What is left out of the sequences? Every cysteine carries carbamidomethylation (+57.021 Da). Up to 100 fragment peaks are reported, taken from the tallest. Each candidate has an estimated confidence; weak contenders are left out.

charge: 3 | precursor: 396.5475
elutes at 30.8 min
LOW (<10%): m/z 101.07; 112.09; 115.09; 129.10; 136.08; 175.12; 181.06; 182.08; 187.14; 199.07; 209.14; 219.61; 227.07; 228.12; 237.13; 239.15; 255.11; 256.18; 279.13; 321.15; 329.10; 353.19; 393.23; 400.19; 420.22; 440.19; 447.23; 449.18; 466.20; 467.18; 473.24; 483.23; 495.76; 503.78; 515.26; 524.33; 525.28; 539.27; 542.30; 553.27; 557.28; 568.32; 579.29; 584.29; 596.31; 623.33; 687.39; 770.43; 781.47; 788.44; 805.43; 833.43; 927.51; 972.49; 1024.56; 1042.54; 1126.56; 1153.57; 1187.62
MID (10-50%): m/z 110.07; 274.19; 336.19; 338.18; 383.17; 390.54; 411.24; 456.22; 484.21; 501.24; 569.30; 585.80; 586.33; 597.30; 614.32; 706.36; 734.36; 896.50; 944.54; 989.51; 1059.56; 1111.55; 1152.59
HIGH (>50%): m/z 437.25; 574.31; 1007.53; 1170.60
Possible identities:
1) QDRTLHVRY (near certain)
Chemical formula: C51H82N18O15
Mass error: -0.0 ppm
Explained intensity: 53%
Observed mass: 1186.621 Da
Residues the ladder does not order: none
Peaks accounted for:
a1	101.07
imm H	110.07
imm R-NH3	112.09
imm Y	136.08
y1	182.08
HV-CO internal	209.14
b2-NH3	227.07
HV internal	237.13
VR internal	256.18
y2-NH3	321.15
y2	338.18
b3-NH3	383.17
prec-H2O+++	390.54
HVR internal	393.23
b3	400.19
y3-NH3	420.22
y3	437.25
a4	473.24
b4-H2O	483.23
b4-NH3	484.21
b4	501.24
b8++	503.78
y4-NH3	557.28
y4	574.31
a5	586.33
b5-H2O	596.31
b5-NH3	597.30
b5	614.32
y5	687.39
b6-NH3	734.36
y6-H2O	770.43
y6	788.44
b7-NH3	833.43
y7-NH3	927.51
y7	944.54
y8-NH3	1042.54
y8	1059.56
prec	1187.62

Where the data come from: Sample conditions: organism: Homo sapiens infected with Mycobacterium bovis BCG; strain: THP-1; material: macrophage-like cells (PMA-differentiated); treatment: infection with BCG-GFP; extract: HLA class I-bound peptides (W6/32 immunoprecipitation); fraction: pooled even HPLC fractions. Measurement was carried out with no protease digestion. Analysis was carried out on Orbitrap Fusion Lumos.